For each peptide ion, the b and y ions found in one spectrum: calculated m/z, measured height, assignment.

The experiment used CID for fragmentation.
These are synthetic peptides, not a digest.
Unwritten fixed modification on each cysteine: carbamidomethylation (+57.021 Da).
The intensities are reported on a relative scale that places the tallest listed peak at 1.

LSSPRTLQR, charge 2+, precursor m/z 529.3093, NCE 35
175.119 | 0.46 = y1; 201.123 | 0.08 = b2
271.158 | 0.01 = b5²⁺; 288.155 | 0.02 = b3
303.178 | 0.12 = y2; 321.682 | 0.01 = b6²⁺
337.209 | 0.02 = y5²⁺; 385.735 | 0.40 = y6²⁺
416.262 | 0.12 = y3; 429.251 | 0.34 = y7²⁺
442.253 | 0.02 = b8²⁺; 472.767 | 0.19 = y8²⁺
517.309 | 0.36 = y4; 541.309 | 0.08 = b5
642.357 | 0.06 = b6; 755.441 | 0.15 = b7
770.463 | 0.04 = y6; 857.495 | 0.01 = y7
883.500 | 1.00 = b8; 944.527 | 0.01 = y8

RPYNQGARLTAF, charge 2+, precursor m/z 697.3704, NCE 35
237.123 | 0.15 = y2; 254.161 | 0.12 = b2
338.171 | 0.03 = y3; 339.700 | 0.05 = y6²⁺
358.677 | 0.05 = b6²⁺; 394.196 | 0.07 = b7²⁺
417.224 | 0.14 = b3; 451.255 | 0.05 = y4
472.246 | 0.88 = b8²⁺; 489.262 | 0.03 = y9²⁺
528.789 | 0.12 = b9²⁺; 531.267 | 0.22 = b4
570.793 | 0.53 = y10²⁺; 579.312 | 0.41 = b10²⁺
607.356 | 0.10 = y5; 614.831 | 0.66 = b11²⁺
619.320 | 0.17 = y11²⁺; 659.326 | 0.49 = b5
678.393 | 0.07 = y6; 716.347 | 0.15 = b6
735.415 | 0.27 = y7; 787.385 | 0.44 = b7
863.473 | 0.15 = y8; 943.486 | 0.05 = b8
977.516 | 0.32 = y9; 1140.580 | 0.41 = y10
1237.632 | 1.00 = y11

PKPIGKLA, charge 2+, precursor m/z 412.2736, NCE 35
203.139 | 0.23 = y2; 226.155 | 0.25 = b2
251.173 | 0.01 = y5²⁺; 299.700 | 0.12 = y6²⁺
311.208 | 0.04 = b6²⁺; 323.208 | 0.02 = b3
367.750 | 1.00 = b7²⁺; 388.255 | 0.11 = y4
436.292 | 0.05 = b4; 493.313 | 0.07 = b5
501.340 | 0.05 = y5; 598.392 | 0.77 = y6
621.408 | 0.40 = b6; 734.492 | 0.02 = b7

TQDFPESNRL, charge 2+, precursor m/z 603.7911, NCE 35
230.114 | 0.17 = b2; 288.203 | 0.02 = y2
345.140 | 0.25 = b3; 358.190 | 0.01 = y6²⁺
402.246 | 0.03 = y3; 431.725 | 0.02 = y7²⁺
489.278 | 0.08 = y4; 492.209 | 0.34 = b4
538.244 | 0.12 = b9²⁺; 553.267 | 0.03 = y9²⁺
589.262 | 0.01 = b5; 618.321 | 0.03 = y5
715.373 | 1.00 = y6; 718.304 | 0.03 = b6
862.442 | 0.21 = y7; 977.469 | 0.48 = y8

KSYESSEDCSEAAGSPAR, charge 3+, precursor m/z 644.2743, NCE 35
315.172 | 0.03 = y7²⁺; 343.209 | 0.12 = y3
423.209 | 0.02 = y9²⁺; 430.241 | 0.15 = y4
487.262 | 1.00 = y5; 503.225 | 0.02 = y10²⁺
508.240 | 0.04 = b4; 543.706 | 0.04 = b9²⁺
558.299 | 0.39 = y6; 560.738 | 0.02 = y11²⁺
587.222 | 0.02 = b10²⁺; 595.272 | 0.02 = b5
625.259 | 0.01 = y12²⁺; 629.337 | 0.27 = y7
651.743 | 0.03 = b11²⁺; 668.775 | 0.03 = y13²⁺
687.262 | 0.54 = b12²⁺; 712.291 | 0.01 = y14²⁺
722.780 | 0.92 = b13²⁺; 751.291 | 0.17 = b14²⁺
758.379 | 0.03 = y8; 776.813 | 0.03 = y15²⁺
794.807 | 0.19 = b15²⁺; 811.347 | 0.03 = b7
845.411 | 0.02 = y9; 926.374 | 0.02 = b8
1086.404 | 0.04 = b9; 1302.479 | 0.02 = b11

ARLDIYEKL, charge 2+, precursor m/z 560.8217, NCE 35
228.146 | 0.01 = b2; 260.197 | 0.13 = y2
389.239 | 0.04 = y3; 431.227 | 0.02 = b7²⁺
456.257 | 0.26 = b4; 495.274 | 0.03 = b8²⁺
552.303 | 0.33 = y4; 569.341 | 0.12 = b5
665.387 | 0.14 = y5; 732.404 | 0.37 = b6
780.414 | 0.01 = y6; 861.446 | 1.00 = b7
893.498 | 0.01 = y7; 989.541 | 0.09 = b8

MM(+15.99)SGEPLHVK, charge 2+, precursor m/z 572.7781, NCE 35
246.181 | 0.05 = y2; 279.083 | 0.16 = b2
366.115 | 0.06 = b3; 383.240 | 0.08 = y3
390.224 | 0.02 = y7²⁺; 423.137 | 0.01 = b4
433.740 | 0.03 = y8²⁺; 450.191 | 0.05 = b8²⁺
499.725 | 0.05 = b9²⁺; 507.258 | 0.26 = y9²⁺
552.179 | 0.17 = b5; 593.377 | 0.44 = y5
722.420 | 0.04 = y6; 762.316 | 0.05 = b7
779.441 | 0.20 = y7; 866.473 | 1.00 = y8
899.375 | 0.10 = b8; 998.443 | 0.10 = b9
1013.508 | 0.03 = y9

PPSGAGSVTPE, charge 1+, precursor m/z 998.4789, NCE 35
339.166 | 0.03 = b4; 346.161 | 0.02 = y3
410.203 | 0.09 = b5; 467.225 | 0.13 = b6
554.257 | 0.13 = b7; 653.325 | 0.40 = b8
717.341 | 0.03 = y8; 754.373 | 1.00 = b9
804.373 | 0.04 = y9; 851.426 | 0.09 = b10
901.426 | 0.14 = y10

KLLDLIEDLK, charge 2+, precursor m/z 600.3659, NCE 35
242.186 | 0.11 = b2; 260.197 | 0.36 = y2
355.270 | 0.10 = b3; 375.224 | 0.18 = y3
470.297 | 0.30 = b4; 470.771 | 0.05 = b8²⁺
504.266 | 0.17 = y4; 536.318 | 0.03 = y9²⁺
583.381 | 0.18 = b5; 617.350 | 0.21 = y5
696.465 | 0.16 = b6; 730.435 | 0.48 = y6
825.508 | 0.16 = b7; 845.461 | 0.42 = y7
940.535 | 1.00 = b8; 958.546 | 0.90 = y8
1053.619 | 0.34 = b9; 1071.630 | 0.86 = y9

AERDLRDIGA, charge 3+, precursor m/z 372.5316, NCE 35
147.076 | 0.05 = y2; 266.148 | 0.02 = y5²⁺
322.690 | 0.02 = y6²⁺; 357.188 | 0.08 = b3
428.717 | 0.04 = b7²⁺; 458.254 | 0.01 = y8²⁺
472.215 | 0.03 = b4; 485.259 | 0.39 = b8²⁺
513.770 | 1.00 = b9²⁺; 522.775 | 0.02 = y9²⁺